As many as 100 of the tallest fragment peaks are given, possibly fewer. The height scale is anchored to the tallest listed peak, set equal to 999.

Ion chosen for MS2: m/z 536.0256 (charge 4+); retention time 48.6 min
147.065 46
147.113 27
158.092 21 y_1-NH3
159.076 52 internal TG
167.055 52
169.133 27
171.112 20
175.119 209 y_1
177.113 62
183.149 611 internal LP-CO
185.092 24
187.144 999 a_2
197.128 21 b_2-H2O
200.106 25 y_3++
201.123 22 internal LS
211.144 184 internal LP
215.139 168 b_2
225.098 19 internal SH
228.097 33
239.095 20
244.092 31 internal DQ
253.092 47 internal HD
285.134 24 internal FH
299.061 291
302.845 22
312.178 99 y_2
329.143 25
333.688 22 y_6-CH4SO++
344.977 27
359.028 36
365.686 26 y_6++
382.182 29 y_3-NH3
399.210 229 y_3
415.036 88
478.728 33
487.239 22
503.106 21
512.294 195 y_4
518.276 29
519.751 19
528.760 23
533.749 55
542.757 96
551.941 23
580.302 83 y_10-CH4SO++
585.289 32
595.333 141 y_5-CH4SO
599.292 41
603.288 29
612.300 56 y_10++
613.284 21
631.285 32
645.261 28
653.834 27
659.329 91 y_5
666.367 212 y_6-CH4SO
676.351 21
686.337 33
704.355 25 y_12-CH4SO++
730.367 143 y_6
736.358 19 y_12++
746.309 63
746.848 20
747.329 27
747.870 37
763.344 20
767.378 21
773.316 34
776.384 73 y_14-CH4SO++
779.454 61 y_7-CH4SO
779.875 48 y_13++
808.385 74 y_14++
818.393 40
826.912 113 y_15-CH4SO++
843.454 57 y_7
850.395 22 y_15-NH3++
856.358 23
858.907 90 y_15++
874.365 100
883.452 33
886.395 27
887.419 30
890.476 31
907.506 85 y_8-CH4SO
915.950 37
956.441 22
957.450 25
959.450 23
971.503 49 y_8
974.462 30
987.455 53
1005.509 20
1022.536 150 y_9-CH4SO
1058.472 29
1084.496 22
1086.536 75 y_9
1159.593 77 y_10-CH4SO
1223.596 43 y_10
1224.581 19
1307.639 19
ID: TLPLTGSTFHDQIAM(ox)LSHR 0.99
Theoretical neutral mass: 2140.0735 Da
Explained intensity: 69%
From protein: Double-stranded RNA-specific adenosine deaminase (ADAR, P55265)
Location: 832-850
Protein's organism: Homo sapiens
Observed mass: 2140.073 Da
Residues whose order the peaks leave open: T1-L2, P3-L4, T8-F9

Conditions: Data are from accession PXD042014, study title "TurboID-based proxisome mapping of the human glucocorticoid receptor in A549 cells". Taxonomy: Homo sapiens. Conditions of this sample: strain: A549; material: cells; extract: streptavidin pull-down of biotinylated proteins. Protein digestion was performed with trypsin. Peptides were fragmented with HCD and the spectra were recorded on Q Exactive HF.